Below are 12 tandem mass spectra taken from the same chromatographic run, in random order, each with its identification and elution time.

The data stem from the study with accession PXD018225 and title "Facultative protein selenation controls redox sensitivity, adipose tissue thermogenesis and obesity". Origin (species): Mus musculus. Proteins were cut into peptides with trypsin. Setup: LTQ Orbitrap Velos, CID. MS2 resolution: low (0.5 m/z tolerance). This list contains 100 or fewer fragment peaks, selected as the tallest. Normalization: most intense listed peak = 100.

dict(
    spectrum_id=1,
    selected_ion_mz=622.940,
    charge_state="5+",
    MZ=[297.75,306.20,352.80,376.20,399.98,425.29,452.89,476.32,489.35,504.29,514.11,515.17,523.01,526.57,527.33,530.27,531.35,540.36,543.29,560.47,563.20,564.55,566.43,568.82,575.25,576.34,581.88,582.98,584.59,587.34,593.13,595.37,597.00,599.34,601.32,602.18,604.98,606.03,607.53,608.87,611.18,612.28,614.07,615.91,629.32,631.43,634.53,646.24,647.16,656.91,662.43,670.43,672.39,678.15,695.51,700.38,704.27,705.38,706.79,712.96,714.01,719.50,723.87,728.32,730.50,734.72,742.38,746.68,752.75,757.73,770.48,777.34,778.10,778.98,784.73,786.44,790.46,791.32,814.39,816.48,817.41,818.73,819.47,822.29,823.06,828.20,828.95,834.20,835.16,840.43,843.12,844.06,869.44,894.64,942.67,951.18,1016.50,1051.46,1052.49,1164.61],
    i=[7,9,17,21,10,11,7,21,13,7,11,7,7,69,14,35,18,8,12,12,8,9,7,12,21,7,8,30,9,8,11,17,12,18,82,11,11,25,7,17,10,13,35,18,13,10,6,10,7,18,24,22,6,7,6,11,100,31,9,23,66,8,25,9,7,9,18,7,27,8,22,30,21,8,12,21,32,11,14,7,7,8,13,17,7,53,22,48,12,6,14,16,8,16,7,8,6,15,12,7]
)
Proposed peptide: (+229.16)-ANDVLLSHMITFLNDK(+229.16)NDWHLR (confidence 99%)
Matched peaks: 425.29 y3, 840.43 y6, 714.01 y9^2+, 844.06 y11^2+, 894.64 y12^2+, 951.18 y13^2+, 634.53 y13^3+, 1016.50 y14^2+, 790.46 y17^3+, 828.20 y18^3+, 530.27 b3, 629.32 b4, 742.38 b5, 540.36 b8^2+, 606.03 b9^2+, 662.43 b10^2+, 712.96 b11^2+, 786.44 b12^2+, 843.12 b13^2+, 612.28 b4-NH3, 834.20 b18^3+ or b13-H2O^2+
Eluted at 108.7 min

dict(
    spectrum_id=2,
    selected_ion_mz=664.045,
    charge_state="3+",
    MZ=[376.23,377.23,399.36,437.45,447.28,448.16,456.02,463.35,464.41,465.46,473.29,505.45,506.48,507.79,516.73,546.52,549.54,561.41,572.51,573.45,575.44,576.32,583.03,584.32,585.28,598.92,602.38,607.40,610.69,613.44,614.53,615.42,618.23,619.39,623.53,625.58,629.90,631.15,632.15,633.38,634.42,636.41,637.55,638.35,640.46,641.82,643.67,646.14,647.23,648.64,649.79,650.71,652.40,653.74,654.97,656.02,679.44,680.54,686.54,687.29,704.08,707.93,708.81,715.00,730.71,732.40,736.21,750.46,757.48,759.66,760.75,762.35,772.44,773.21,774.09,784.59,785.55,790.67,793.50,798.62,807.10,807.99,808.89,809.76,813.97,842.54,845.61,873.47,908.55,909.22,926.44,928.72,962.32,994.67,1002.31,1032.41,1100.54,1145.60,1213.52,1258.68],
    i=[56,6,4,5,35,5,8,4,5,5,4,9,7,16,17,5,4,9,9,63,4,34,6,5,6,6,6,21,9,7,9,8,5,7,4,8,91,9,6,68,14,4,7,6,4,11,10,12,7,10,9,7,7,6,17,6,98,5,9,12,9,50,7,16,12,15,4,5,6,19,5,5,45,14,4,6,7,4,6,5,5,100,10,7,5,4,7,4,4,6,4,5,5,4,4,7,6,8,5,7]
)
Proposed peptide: (+229.16)-C(+125.05)MALSTAILVGEAK(+229.16) (confidence 99%)
Matched peaks: 376.23 y1, 447.28 y2, 576.32 y3, 633.38 y4, 732.40 y5, 1032.41 b7, 516.73 b7^2+, 1145.60 b8, 573.45 b8^2+, 1258.68 b9, 629.90 b9^2+, 679.44 b10^2+, 707.93 b11^2+, 772.44 b12^2+, 807.99 b13^2+, 507.79 b7-H2O^2+, 377.23 y1 isotope, 448.16 y2 isotope, 634.42 y4 isotope
Eluted at 112.0 min

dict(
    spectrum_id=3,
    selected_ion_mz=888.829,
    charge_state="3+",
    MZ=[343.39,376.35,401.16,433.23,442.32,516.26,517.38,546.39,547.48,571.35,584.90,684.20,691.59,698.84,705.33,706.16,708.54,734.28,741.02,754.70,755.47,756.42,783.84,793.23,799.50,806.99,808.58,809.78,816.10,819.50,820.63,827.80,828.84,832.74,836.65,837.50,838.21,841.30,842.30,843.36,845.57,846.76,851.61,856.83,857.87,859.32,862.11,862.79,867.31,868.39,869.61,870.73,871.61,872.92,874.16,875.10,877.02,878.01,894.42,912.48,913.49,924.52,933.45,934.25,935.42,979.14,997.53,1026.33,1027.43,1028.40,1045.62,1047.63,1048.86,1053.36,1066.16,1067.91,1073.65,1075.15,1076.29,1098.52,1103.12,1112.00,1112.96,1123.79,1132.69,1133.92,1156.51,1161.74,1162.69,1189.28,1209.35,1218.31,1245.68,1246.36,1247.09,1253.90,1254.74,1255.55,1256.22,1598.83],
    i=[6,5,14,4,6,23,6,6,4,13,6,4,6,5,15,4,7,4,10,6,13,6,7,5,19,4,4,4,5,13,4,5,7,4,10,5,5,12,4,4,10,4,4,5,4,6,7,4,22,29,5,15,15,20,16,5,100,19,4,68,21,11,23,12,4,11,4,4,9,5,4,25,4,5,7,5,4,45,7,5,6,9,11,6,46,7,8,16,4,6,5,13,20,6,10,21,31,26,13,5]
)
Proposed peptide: (+229.16)-LVEHSEQK(+229.16)VEDLPADDILR (confidence 99%)
Matched peaks: 401.16 y3, 516.26 y4, 799.50 y7, 912.48 y8, 1027.43 y9, 1156.51 y10, 806.99 y12^2+, 979.14 y15^2+, 1047.63 y16^2+, 1112.00 y17^2+, 1161.74 y18^2+, 442.32 b2, 571.35 b3, 708.54 b4, 924.52 b6, 705.33 b8^2+, 819.50 b10^2+, 877.02 b11^2+, 933.45 b12^2+, 1075.15 b15^2+, 1132.69 b16^2+, 1189.28 b17^2+, 1245.68 b18^2+, 894.42 y8-H2O, 868.39 b11-NH3^2+ or b11-H2O^2+, 517.38 y4 isotope, 913.49 y8 isotope, 1028.40 y9 isotope
Eluted at 52.4 min

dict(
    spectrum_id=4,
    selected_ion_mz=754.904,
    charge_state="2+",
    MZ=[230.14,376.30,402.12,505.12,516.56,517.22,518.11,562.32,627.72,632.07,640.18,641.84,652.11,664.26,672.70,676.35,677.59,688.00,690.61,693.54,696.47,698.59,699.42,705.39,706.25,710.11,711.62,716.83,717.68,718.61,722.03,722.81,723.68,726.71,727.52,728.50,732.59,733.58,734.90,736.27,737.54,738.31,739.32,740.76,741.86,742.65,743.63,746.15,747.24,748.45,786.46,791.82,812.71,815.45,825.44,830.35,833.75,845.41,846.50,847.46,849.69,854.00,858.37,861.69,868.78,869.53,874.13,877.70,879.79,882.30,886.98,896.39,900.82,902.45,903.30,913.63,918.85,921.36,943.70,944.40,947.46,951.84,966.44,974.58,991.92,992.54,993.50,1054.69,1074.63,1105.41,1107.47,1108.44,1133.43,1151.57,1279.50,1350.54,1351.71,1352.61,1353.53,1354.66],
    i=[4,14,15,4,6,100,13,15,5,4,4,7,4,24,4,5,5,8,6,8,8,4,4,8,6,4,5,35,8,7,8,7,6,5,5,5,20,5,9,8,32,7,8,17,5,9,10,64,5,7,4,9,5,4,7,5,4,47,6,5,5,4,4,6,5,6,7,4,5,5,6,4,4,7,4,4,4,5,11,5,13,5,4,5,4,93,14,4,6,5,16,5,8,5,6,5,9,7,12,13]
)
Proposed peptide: (+229.16)-GDDFPWWK(+229.16) (confidence 99%)
Matched peaks: 376.30 y1, 562.32 y2, 748.45 y3, 845.41 y4, 992.54 y5, 1107.47 y6, 402.12 b2, 517.22 b3, 664.26 b4, 947.46 b6, 1133.43 b7, 746.15 prec-H2O^2+, 518.11 b3 isotope, 846.50 y4 isotope, 993.50 y5 isotope, 1108.44 y6 isotope
Eluted at 69.6 min

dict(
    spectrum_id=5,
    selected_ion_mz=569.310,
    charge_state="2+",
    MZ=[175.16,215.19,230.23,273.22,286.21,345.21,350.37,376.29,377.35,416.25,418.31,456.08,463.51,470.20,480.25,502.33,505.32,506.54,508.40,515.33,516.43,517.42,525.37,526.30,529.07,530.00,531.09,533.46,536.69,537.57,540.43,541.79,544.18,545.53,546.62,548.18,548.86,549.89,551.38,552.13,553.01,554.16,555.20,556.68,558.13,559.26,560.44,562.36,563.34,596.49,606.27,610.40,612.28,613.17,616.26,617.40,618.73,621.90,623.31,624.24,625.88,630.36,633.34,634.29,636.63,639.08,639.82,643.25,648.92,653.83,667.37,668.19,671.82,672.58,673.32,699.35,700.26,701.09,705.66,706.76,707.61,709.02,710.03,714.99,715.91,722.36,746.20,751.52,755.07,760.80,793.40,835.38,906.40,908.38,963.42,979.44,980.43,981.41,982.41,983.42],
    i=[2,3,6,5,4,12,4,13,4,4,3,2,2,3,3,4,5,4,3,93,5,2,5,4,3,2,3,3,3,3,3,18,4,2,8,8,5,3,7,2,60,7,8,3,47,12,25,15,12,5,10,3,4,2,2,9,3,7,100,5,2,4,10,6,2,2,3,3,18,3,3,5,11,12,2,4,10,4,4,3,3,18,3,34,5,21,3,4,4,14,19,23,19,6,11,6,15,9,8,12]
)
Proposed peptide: (+229.16)-DYDVLAGR (confidence 99%)
Matched peaks: 175.16 y1, 416.25 y4, 515.33 y5, 630.36 y6, 793.40 y7, 345.21 b1, 623.31 b3, 722.36 b4, 835.38 b5, 906.40 b6, 963.42 b7, 606.27 b3-NH3, 480.25 a2, 560.44 prec-H2O^2+, 516.43 y5 isotope, 624.24 b3 isotope
Eluted at 24.9 min

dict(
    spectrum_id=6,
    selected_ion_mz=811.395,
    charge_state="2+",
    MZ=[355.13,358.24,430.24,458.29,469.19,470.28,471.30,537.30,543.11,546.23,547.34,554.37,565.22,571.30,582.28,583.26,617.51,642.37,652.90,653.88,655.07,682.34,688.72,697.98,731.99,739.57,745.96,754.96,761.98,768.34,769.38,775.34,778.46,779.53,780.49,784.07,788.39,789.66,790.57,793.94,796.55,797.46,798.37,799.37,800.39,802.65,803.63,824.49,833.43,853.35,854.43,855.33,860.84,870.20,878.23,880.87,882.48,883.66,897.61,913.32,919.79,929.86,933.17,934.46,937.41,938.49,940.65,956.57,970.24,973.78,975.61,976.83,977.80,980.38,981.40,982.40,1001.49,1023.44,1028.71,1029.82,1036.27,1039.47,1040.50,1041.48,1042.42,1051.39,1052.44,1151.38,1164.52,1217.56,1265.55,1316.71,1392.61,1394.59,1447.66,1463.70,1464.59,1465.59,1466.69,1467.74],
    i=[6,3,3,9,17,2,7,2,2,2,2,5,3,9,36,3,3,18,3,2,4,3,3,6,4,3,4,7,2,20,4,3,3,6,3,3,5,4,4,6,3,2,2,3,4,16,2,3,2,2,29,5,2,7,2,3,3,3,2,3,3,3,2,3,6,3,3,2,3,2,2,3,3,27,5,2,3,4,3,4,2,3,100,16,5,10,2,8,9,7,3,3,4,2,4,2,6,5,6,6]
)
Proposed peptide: (+229.16)-C(+125.05)LAPMMSEVMR (confidence 99%)
Matched peaks: 980.38 y8, 1051.39 y9, 1164.52 y10, 458.29 b1, 571.30 b2, 642.37 b3, 1001.49 b6, 1217.56 b8, 1316.71 b9, 1447.66 b10, 430.24 a1, 802.65 prec-H2O^2+, 981.40 y8 isotope, 1052.44 y9 isotope
Eluted at 84.5 min

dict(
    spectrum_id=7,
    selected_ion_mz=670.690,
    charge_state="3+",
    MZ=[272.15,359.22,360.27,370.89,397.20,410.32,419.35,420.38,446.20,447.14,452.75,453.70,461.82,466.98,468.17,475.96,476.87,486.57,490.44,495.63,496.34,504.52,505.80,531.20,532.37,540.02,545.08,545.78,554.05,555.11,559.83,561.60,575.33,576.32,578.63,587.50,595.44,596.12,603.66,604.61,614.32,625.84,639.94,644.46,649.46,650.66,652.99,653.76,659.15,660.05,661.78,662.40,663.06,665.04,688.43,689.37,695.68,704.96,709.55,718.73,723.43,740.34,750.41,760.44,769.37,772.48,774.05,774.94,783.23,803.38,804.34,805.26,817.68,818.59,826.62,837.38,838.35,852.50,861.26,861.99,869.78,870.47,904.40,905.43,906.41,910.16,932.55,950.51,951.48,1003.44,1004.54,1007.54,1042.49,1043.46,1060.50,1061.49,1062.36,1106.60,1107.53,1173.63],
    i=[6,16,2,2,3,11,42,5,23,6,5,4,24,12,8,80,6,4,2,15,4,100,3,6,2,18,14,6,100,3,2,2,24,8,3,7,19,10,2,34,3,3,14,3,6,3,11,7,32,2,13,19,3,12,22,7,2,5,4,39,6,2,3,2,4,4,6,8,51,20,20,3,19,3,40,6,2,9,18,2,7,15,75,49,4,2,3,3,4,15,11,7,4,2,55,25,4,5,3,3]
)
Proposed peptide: (+229.16)-HTPTGNLGVTDLESSPR (confidence 99%)
Matched peaks: 272.15 y2, 359.22 y3, 446.20 y4, 575.33 y5, 688.43 y6, 803.38 y7, 904.40 y8, 452.75 y8^2+, 1003.44 y9, 1060.50 y10, 1173.63 y11, 587.50 y11^2+, 644.46 y12^2+, 837.38 b6, 419.35 b6^2+, 950.51 b7, 475.96 b7^2+, 1007.54 b8, 504.52 b8^2+, 1106.60 b9, 554.05 b9^2+, 604.61 b10^2+, 661.78 b11^2+, 718.73 b12^2+, 783.23 b13^2+, 826.62 b14^2+, 932.55 b7-H2O, 595.44 b10-H2O^2+, 652.99 b11-H2O^2+, 665.04 prec-H2O^3+, 360.27 y3 isotope, 447.14 y4 isotope, 576.32 y5 isotope, 689.37 y6 isotope, 838.35 b6 isotope, 905.43 y8 isotope, 1004.54 y9 isotope, 1061.49 y10 isotope, 1107.53 b9 isotope
Eluted at 25.6 min

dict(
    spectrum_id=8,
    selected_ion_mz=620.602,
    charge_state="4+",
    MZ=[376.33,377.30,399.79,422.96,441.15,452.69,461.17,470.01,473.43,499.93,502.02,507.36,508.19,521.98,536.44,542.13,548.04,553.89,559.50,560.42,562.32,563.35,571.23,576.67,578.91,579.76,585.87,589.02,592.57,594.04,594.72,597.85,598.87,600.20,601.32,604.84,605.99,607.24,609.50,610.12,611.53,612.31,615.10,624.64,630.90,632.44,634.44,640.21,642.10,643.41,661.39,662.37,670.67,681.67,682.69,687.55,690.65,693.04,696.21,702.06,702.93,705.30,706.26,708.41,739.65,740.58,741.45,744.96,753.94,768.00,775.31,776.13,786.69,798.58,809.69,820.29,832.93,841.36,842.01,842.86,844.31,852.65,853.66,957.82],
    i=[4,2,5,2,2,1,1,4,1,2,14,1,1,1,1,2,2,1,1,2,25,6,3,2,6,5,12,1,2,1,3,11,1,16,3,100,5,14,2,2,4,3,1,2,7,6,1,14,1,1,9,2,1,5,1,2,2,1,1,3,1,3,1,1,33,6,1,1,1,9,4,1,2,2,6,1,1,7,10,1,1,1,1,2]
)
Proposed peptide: (+229.16)-QK(+229.16)EGPPPAVDGM(+15.99)HVWK(+229.16) (confidence 99%)
Matched peaks: 376.33 y1, 562.32 y2, 661.39 y3, 798.58 y4, 502.02 y6^2+, 632.44 b8^2+, 739.65 b10^2+, 768.00 b11^2+, 607.24 b13^3+, 640.21 b14^3+, 600.20 y8-H2O^2+ or y8-NH3^2+, 563.35 y2 isotope, 662.37 y3 isotope
Eluted at 26.0 min

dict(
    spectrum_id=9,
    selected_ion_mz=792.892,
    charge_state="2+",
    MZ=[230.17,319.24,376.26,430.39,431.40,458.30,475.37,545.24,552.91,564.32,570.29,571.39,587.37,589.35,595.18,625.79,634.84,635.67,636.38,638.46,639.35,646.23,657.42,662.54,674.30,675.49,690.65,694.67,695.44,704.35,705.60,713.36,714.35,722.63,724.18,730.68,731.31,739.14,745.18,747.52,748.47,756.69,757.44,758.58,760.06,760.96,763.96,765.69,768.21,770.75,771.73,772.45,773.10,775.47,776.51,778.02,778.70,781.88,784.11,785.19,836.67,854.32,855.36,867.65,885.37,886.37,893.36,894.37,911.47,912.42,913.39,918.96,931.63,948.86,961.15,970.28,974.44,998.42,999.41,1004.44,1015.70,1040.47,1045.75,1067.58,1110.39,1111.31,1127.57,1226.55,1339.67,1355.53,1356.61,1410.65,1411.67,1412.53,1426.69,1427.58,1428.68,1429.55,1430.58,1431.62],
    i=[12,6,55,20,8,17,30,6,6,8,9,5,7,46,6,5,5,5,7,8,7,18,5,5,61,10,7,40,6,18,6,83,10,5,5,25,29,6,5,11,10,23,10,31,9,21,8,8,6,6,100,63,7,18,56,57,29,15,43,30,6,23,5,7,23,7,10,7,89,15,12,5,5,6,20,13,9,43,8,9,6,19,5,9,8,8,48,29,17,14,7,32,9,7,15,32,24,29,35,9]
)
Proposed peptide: (+229.16)-C(+125.05)SEGPGLC(+125.05)LAR (confidence 99%)
Matched peaks: 587.37 y4, 757.44 y6, 854.32 y7, 911.47 y8, 1040.47 y9, 1127.57 y10, 564.32 y10^2+, 458.30 b1, 545.24 b2, 674.30 b3, 731.31 b4, 885.37 b6, 998.42 b7, 1226.55 b8, 1339.67 b9, 1410.65 b10, 570.29 y4-NH3, 713.36 b4-H2O, 646.23 a3, 784.11 prec-H2O^2+, 675.49 b3 isotope, 714.35 b4-H2O isotope, 855.36 y7 isotope, 886.37 b6 isotope, 912.42 y8 isotope, 999.41 b7 isotope, 1411.67 b10 isotope
Eluted at 52.2 min

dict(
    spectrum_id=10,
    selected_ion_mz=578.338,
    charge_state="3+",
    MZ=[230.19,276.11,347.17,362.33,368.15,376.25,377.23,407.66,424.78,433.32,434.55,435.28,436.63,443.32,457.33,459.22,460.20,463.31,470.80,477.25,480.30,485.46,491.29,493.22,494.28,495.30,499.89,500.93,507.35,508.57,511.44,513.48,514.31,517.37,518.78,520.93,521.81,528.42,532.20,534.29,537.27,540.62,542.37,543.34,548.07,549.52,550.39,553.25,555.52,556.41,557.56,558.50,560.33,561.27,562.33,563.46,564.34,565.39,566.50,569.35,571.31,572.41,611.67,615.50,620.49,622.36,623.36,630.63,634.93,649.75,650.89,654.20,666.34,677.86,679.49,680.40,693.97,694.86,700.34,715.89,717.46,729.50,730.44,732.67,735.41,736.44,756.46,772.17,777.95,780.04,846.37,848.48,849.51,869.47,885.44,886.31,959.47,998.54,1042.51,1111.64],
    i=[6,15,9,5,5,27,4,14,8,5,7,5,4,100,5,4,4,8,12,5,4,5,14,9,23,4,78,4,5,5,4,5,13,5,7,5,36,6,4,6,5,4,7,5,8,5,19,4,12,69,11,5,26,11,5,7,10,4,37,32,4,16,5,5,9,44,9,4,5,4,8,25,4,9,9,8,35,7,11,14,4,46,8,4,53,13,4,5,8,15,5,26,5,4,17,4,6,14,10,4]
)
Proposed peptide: (+229.16)-QTLQNALIQFATR (confidence 99%)
Matched peaks: 276.11 y2, 347.17 y3, 494.28 y4, 622.36 y5, 735.41 y6, 368.15 y6^2+, 848.48 y7, 424.78 y7^2+, 517.37 y9^2+, 459.22 b2, 700.34 b4, 885.44 b6, 443.32 b6^2+, 998.54 b7, 499.89 b7^2+, 1111.64 b8, 556.41 b8^2+, 620.49 b9^2+, 693.97 b10^2+, 729.50 b11^2+, 780.04 b12^2+, 477.25 y4-NH3, 679.49 y12-H2O^2+, 495.30 y4 isotope, 623.36 y5 isotope, 736.44 y6 isotope, 849.51 y7 isotope, 886.31 b6 isotope
Eluted at 77.9 min

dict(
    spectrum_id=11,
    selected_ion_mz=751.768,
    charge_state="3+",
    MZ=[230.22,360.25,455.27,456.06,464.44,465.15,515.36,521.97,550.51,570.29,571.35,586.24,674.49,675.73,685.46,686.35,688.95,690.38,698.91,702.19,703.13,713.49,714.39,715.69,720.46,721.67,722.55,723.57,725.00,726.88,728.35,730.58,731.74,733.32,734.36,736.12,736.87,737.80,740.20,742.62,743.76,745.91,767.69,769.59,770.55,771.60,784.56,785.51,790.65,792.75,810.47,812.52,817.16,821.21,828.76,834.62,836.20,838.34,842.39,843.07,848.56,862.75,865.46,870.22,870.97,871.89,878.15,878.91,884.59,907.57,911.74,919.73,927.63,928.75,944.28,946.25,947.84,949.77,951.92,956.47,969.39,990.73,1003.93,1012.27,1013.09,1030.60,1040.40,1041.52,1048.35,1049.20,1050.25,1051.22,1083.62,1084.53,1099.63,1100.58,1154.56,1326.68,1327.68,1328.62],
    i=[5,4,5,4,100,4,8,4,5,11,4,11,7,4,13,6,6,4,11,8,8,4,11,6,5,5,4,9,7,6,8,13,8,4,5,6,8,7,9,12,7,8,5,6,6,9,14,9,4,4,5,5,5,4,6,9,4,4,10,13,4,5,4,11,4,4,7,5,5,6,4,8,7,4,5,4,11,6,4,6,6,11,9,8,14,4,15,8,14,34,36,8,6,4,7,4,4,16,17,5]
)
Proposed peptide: (+229.16)-SVVAVVC(+125.05)AAGDK(+229.16)PIGAGR (confidence 99%)
Matched peaks: 360.25 y4, 570.29 y6, 927.63 y7, 464.44 y7^2+, 1099.63 y9, 834.62 y14^2+, 870.22 y15^2+, 919.73 y16^2+, 515.36 b3, 685.46 b5, 784.56 b6, 1083.62 b8, 1154.56 b9, 1326.68 b11, 842.39 b12^2+, 947.84 b14^2+, 1040.40 b17^2+, 586.24 b4 or y10^2+, 571.35 y6 isotope, 686.35 b5 isotope, 785.51 b6 isotope, 928.75 y7 isotope, 1084.53 b8 isotope, 1100.58 y9 isotope
Eluted at 61.8 min

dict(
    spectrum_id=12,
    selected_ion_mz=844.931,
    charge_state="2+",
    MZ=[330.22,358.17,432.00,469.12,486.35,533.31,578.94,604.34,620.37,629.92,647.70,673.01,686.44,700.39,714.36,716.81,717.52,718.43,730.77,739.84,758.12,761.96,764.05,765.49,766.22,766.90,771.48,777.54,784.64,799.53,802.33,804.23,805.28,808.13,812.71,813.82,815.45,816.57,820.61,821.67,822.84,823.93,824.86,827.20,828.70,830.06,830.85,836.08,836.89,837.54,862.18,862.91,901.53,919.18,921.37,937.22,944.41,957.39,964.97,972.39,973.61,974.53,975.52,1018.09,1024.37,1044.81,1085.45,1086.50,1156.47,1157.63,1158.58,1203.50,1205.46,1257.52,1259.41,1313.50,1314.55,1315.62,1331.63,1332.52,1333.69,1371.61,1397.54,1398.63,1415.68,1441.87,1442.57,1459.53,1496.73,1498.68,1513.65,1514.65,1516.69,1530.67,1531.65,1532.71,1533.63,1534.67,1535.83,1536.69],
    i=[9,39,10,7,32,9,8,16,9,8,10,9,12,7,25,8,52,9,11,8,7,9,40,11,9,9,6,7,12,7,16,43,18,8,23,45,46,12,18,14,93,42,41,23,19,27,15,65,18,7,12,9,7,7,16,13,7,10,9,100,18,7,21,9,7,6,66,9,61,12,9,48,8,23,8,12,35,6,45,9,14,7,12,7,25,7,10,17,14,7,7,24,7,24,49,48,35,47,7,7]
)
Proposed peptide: (+229.16)-QQC(+125.05)EELATGTVR (confidence 99%)
Matched peaks: 533.31 y5, 604.34 y6, 717.52 y7, 975.52 y9, 1203.50 y10, 1331.63 y11, 358.17 b1, 486.35 b2, 714.36 b3, 972.39 b5, 1085.45 b6, 1156.47 b7, 1257.52 b8, 1314.55 b9, 1415.68 b10, 1514.65 b11, 700.39 y7-NH3, 469.12 b2-NH3, 1397.54 b10-H2O, 1496.73 b11-H2O, 330.22 a1, 686.44 a3, 944.41 a5, 836.08 prec-H2O^2+, 718.43 y7 isotope, 1086.50 b6 isotope, 1157.63 b7 isotope, 1315.62 b9 isotope, 1332.52 y11 isotope
Eluted at 26.4 min